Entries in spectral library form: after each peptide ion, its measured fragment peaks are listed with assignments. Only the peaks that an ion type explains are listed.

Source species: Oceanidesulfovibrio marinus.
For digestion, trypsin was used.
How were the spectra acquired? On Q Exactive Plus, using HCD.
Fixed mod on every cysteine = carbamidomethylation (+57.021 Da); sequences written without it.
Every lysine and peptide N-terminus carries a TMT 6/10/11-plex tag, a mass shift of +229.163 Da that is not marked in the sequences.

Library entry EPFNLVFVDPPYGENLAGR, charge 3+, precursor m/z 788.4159
pk 120.081 62 = Imm-F | pk 136.076 15 = Imm-Y | pk 175.119 14 = y1+ | pk 230.170 25 = tag ion | pk 299.172 10 = int(NLA) | pk 310.139 22 = int(DPP) | pk 359.214 15 = b1+ | pk 362.170 11 = int(FVD) | pk 488.745 22 = y9++ | pk 537.272 91 = y10++ |
pk 716.366 13 = y7+ | pk 717.378 70 = b4+ | pk 830.460 57 = b5+ | pk 929.529 39 = b6+ | pk 976.484 29 = y9+ | pk 1073.537 100 = y10+ | pk 1076.593 15 = b7+ | pk 1290.692 17 = b9+
ID confidence: 99%

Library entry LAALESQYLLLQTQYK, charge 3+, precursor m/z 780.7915
pk 101.071 8 = Imm-Q | pk 102.055 7 = Imm-E | pk 136.076 100 = Imm-Y | pk 199.180 8 = int(LL-CO) | pk 212.103 7 = int(QT-H2O) | pk 216.098 19 = int(SQ) | pk 227.175 8 = int(LL) | pk 230.113 10 = int(QT) | pk 230.170 22 = tag ion | pk 242.150 9 = int(LQ) |
pk 249.159 5 = int(YL-CO) | pk 277.155 4 = int(YL) | pk 343.253 7 = b1+ | pk 376.275 54 = y1+ | pk 414.291 5 = b2+ | pk 439.750 5 = y5-H2O++ | pk 485.328 12 = b3+ | pk 539.339 57 = y2+ | pk 598.412 19 = b4+ | pk 650.372 6 = y3-NH3+ |
pk 667.397 32 = y3+ | pk 727.455 31 = b5+ | pk 768.445 49 = y4+ | pk 814.488 8 = b6+ | pk 878.495 10 = y5-H2O+ | pk 879.479 9 = y5-NH3+ | pk 896.503 28 = y5+ | pk 924.537 9 = b7-H2O+ | pk 942.545 49 = b7+ | pk 991.576 5 = y6-H2O+ |
pk 992.571 5 = y6-H2O+ M+1 | pk 1009.588 15 = y6+ | pk 1105.609 29 = b8+ | pk 1122.670 9 = y7+ | pk 1218.693 20 = b9+ | pk 1331.780 10 = b10+
ID confidence: 99%

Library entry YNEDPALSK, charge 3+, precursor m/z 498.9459
pk 102.055 6 = Imm-E | pk 136.075 6 = Imm-Y | pk 141.102 14 = int(PA-CO) | pk 169.097 17 = int(PA) | pk 173.128 2 = int(LS-CO) | pk 201.123 2 = int(LS) | pk 227.066 2 = int(ED-H2O) | pk 230.170 25 = tag ion | pk 245.076 2 = int(ED) | pk 282.181 2 = int(PAL) |
pk 288.699 3 = y3++ | pk 363.738 2 = y5-H2O++ | pk 365.238 3 = a1+ | pk 372.744 7 = y5++ | pk 376.275 46 = y1+ | pk 393.232 8 = b1+ | pk 445.297 2 = y2-H2O+ | pk 463.307 100 = y2+ | pk 507.275 12 = b2+ | pk 558.382 4 = y3-H2O+ |
pk 576.391 49 = y3+ | pk 608.322 4 = a3+ | pk 636.318 17 = b3+ | pk 647.429 14 = y4+ | pk 733.332 3 = b4-H2O+ | pk 744.481 5 = y5+ | pk 751.345 81 = b4+ | pk 848.397 4 = b5+ | pk 891.440 8 = a6+ | pk 919.435 23 = b6+
ID confidence: 99%

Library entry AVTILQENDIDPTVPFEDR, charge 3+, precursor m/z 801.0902
pk 101.071 8 = Imm-Q | pk 171.113 5 = int(PT-CO) | pk 175.119 37 = y1+ | pk 181.097 24 = int(PT-H2O) | pk 199.108 8 = int(PT) | pk 201.123 5 = int(VT) | pk 226.082 6 = int(EN-H2O) | pk 230.077 8 = int(ND) | pk 230.170 11 = tag ion | pk 242.150 12 = int(LQ) |
pk 244.093 6 = int(EN) | pk 258.108 9 = int(QE) | pk 290.145 15 = y2+ | pk 301.207 6 = b1+ | pk 341.108 8 = int(END-H2O) | pk 359.119 9 = int(END) | pk 400.275 13 = b2+ | pk 480.743 8 = y8++ | pk 487.177 7 = int(QEND) | pk 501.323 23 = b3+ |
pk 586.413 6 = a4+ | pk 596.396 8 = b4-H2O+ | pk 614.407 63 = b4+ | pk 646.282 5 = y5-NH3+ | pk 663.309 100 = y5+ | pk 727.491 53 = b5+ | pk 762.378 6 = y6+ | pk 855.546 27 = b6+ | pk 863.425 5 = y7+ | pk 960.478 69 = y8+ |
pk 984.593 10 = b7+ | pk 1075.505 18 = y9+ | pk 1213.662 15 = b9+ | pk 1441.773 10 = b11+
ID confidence: 99%

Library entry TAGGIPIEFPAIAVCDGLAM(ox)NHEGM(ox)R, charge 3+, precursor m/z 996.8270
pk 120.081 42 = Imm-F | pk 141.102 8 = int(PA-CO) | pk 169.097 26 = int(PA) | pk 175.119 8 = y1+ | pk 183.149 6 = int(IP-CO) | pk 211.144 8 = int(IP) | pk 230.170 9 = tag ion | pk 245.128 5 = int(FP) | pk 282.181 18 = int(PAI) | pk 315.177 6 = y3-CH4SO+ |
pk 316.165 12 = int(FPA) | pk 331.217 5 = b1+ | pk 340.186 39 = int(PIE) | pk 353.218 16 = int(PAIA) | pk 379.175 10 = y3+ | pk 402.255 5 = b2+ | pk 444.220 4 = y4-CH4SO+ | pk 452.286 4 = int(PAIAV) | pk 487.255 7 = int(PIEF) | pk 489.200 4 = y8++ |
pk 508.218 6 = y4+ | pk 516.298 12 = b4+ | pk 542.254 9 = y10-CH4SO++ | pk 574.253 10 = y10++ | pk 601.387 13 = a5+ | pk 629.382 100 = b5+ | pk 645.279 4 = y5+ | pk 655.345 5 = int(PIEFPA) | pk 759.320 4 = y6+ | pk 839.523 14 = b7+ |
pk 842.358 5 = y7-CH4SO+ | pk 913.394 7 = y8-CH4SO+ | pk 968.563 48 = b8+ | pk 975.490 7 = precursor-CH4SO+++ | pk 975.827 16 = precursor-CH4SO+++ M+1 | pk 977.391 5 = y8+ | pk 1083.499 6 = y10-CH4SO+ | pk 1115.630 42 = b9+ | pk 1147.499 4 = y10+ | pk 1198.527 5 = y11-CH4SO+ |
pk 1283.720 7 = b11+ | pk 1358.558 9 = y12-CH4SO+ | pk 1396.810 4 = b12+ | pk 1422.555 6 = y12+ | pk 1457.629 5 = y13-CH4SO+ | pk 1521.622 4 = y13+ | pk 1528.664 5 = y14-CH4SO+ | pk 1592.659 4 = y14+
ID confidence: 99%